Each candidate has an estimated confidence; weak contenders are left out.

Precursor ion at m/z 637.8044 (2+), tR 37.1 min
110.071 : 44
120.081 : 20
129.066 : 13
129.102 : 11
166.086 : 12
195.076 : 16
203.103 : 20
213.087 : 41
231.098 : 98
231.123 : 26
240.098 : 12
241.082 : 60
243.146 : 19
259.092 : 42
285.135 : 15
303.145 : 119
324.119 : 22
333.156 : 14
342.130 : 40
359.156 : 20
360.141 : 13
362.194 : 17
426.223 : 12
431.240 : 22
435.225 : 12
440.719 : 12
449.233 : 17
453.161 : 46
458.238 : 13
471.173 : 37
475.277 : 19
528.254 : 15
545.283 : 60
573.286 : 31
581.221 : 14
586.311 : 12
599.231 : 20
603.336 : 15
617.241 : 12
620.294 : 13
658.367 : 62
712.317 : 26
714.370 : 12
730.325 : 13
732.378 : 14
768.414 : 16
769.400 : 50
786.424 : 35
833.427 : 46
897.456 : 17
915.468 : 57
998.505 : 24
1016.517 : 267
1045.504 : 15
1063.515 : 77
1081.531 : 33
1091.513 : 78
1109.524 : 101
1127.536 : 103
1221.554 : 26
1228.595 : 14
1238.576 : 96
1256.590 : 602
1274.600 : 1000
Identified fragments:
110.071  H immonium
120.081  F immonium
166.086  y1
231.098  a2
241.082  b2-H2O
259.092  b2
285.135  y2-H2O
303.145  y2
342.130  b3-H2O
359.156  int(TEQ)
360.141  b3
431.240  y3
449.233  y7-H2O++
458.238  y7++
471.173  b4-H2O
528.254  y4-NH3
545.283  y4
573.286  y9++
599.231  b5-H2O
617.241  b5
658.367  y5
712.317  b6-H2O
730.325  b6
769.400  y6-NH3
786.424  y6
897.456  y7-H2O
915.468  y7
998.505  y8-H2O
1016.517  y8
1081.531  a9
1091.513  b9-H2O
1109.524  b9
1274.600  parent
Candidate: EETEQINKHF (confident, 99%)
Modified residues: none
Monoisotopic mass: 1273.5939 Da
Precursor error: +0.3 ppm
Share of listed intensity explained: 64%
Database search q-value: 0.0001
Taxon: Homo sapiens

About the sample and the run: Biological source: Homo sapiens. The sample: material: primary tumor tissue (sigmoid colon); clinical group: colon adenocarcinoma; extract: HLA class I peptides (W6/32 immunoprecipitation). The spectra come from peptides that were not subjected to protease digestion. Mass spectrometer: Orbitrap Ascend.